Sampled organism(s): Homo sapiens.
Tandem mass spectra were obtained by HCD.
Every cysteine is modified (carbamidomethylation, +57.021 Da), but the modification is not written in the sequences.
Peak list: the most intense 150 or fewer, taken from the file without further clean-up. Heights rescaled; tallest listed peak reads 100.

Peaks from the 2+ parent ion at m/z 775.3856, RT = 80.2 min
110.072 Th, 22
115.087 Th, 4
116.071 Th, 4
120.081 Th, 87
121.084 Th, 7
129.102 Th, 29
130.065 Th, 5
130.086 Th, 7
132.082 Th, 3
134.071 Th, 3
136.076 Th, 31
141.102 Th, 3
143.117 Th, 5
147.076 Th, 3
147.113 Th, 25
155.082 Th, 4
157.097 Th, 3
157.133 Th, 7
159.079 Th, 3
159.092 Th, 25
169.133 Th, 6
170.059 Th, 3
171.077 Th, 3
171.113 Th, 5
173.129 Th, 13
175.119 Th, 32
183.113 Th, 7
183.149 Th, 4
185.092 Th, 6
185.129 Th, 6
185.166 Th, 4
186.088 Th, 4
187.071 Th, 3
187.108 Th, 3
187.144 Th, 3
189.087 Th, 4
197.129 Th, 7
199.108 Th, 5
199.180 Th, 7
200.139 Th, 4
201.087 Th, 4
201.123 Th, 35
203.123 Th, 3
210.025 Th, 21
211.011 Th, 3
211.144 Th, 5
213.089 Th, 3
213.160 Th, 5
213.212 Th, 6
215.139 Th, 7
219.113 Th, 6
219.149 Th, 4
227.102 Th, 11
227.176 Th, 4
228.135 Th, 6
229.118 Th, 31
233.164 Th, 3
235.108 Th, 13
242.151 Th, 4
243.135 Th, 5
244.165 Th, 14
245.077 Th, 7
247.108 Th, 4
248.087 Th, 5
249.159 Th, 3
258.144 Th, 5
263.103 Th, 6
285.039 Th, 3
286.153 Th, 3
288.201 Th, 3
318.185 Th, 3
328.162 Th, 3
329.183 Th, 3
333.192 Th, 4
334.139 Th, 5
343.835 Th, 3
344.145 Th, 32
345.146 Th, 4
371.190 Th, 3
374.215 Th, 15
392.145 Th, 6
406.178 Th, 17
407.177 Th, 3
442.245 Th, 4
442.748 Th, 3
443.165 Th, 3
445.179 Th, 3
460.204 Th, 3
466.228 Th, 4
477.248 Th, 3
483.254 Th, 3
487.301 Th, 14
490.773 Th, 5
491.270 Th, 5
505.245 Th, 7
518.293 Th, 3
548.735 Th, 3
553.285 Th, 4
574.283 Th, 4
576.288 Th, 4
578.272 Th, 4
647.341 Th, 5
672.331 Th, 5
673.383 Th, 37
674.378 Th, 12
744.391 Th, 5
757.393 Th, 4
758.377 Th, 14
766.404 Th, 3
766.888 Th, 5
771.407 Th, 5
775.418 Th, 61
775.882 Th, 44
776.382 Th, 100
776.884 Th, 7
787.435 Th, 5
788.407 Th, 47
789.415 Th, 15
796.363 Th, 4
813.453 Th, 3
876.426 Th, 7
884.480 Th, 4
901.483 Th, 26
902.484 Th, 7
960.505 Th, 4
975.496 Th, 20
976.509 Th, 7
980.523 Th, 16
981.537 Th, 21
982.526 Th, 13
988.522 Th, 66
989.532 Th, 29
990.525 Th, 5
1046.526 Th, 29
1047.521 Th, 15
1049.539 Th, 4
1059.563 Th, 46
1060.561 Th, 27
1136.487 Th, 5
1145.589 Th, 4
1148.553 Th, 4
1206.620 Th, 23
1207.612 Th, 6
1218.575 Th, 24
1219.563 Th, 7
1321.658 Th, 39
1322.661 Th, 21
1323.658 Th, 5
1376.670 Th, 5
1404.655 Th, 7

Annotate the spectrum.
y1: 175.119
y3: 374.215
y4: 487.301
y5: 673.383
y6: 788.407
y7: 901.483
y8: 988.522
y9: 1059.563
y10: 1206.620
y11: 1321.658
b2: 229.118
b3: 344.145
y2-NH3: 286.153
y7-H2O^2: 442.245
a2: 201.123
LA-CO internal: 157.133
LA internal: 185.129
FA internal: 219.113
DF-CO internal: 235.108
ED internal: 245.077
DF internal: 263.103
DFA internal: 334.139
EDF internal: 392.145
F immonium: 120.081
W immonium: 159.092
F immonium iso1: 121.084
b3 iso1: 345.146
y7-H2O^2 iso1: 442.748
y6 iso1: 789.415
y7 iso1: 902.484
y8 iso1: 989.532
y9 iso1: 1060.561
y11 iso1: 1322.661
y11 iso2: 1323.658

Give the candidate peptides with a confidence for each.
1) VEDFASIDWLAQR | 0.99